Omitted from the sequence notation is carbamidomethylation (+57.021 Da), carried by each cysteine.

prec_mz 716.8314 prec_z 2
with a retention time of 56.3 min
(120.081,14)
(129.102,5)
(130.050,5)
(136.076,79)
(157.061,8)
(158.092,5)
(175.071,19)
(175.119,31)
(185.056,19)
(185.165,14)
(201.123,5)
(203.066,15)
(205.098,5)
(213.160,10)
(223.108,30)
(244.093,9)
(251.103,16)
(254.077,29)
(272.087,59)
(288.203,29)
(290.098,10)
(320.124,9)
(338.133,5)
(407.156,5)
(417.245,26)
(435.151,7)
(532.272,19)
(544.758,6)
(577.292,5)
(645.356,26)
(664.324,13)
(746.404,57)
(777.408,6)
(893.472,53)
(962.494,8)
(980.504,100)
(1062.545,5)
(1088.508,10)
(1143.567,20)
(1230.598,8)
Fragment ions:
175.119,y(1) +R
288.203,y(2) +L
417.245,y(3) +E
532.272,y(4) +D
645.356,y(5) +L
746.404,y(6) +T
893.472,y(7) +F
980.504,y(8) +S
1143.567,y(9) +Y
1230.598,y(10) +S
203.066,b(2) +DS
290.098,b(3) +S
158.092,y(1)-17
962.494,y(8)-18
185.056,b(2)-18
272.087,b(3)-18
435.151,b(4)-18
175.071,a(2)
223.108,internal SY-28
251.103,internal SY
320.124,internal SSY-18
338.133,internal SSY
120.081,F immonium
136.076,Y immonium
Rank 1: DSSYSFTLDELR (firm, 99%)
Elemental formula: C62H93N15O24 | Theoretical neutral mass: 1431.6518 Da | Matched intensity: 82% | Bond coverage: 10 of 11 | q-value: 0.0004 | Protein's organism: Mus musculus | Residues the ladder does not order: D1-S2

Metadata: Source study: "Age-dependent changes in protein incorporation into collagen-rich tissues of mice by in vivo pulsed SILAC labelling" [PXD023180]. The sample was taken from Mus musculus. Conditions of this sample: treatment: pulsed SILAC heavy lysine diet. Proteolysis: trypsin. The technique used to fragment the peptides was HCD.